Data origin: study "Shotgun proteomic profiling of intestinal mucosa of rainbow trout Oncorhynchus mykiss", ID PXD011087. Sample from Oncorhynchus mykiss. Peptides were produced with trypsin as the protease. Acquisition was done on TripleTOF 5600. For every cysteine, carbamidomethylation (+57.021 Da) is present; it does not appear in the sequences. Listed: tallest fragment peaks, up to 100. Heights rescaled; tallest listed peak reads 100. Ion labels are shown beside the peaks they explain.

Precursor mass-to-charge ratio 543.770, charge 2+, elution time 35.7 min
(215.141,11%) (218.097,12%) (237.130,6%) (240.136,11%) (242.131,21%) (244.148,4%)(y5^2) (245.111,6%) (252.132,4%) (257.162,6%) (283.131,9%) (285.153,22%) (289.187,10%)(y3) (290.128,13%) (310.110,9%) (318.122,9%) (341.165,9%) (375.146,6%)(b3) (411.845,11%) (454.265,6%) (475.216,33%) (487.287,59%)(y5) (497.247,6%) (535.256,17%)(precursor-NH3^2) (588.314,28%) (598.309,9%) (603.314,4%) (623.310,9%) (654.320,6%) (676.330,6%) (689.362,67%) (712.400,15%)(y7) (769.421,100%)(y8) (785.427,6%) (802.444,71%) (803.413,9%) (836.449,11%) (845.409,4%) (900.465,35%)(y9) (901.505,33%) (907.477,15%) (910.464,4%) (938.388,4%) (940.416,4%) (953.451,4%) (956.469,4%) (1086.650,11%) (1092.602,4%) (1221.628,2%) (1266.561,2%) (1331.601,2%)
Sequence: WMGPQPTAAK, high
Modified residues: none; Chemical formula: C49H75N13O13S; Calculated monoisotopic mass: 1085.5328 Da; Share of listed intensity explained: 32%; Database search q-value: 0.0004; Protein: Glutathione S-transferase kappa (LOC110509171, A0A8C7S6S9); Residues: 217-226; Order taken from the database: P4-Q5, P6-T7, A8-K10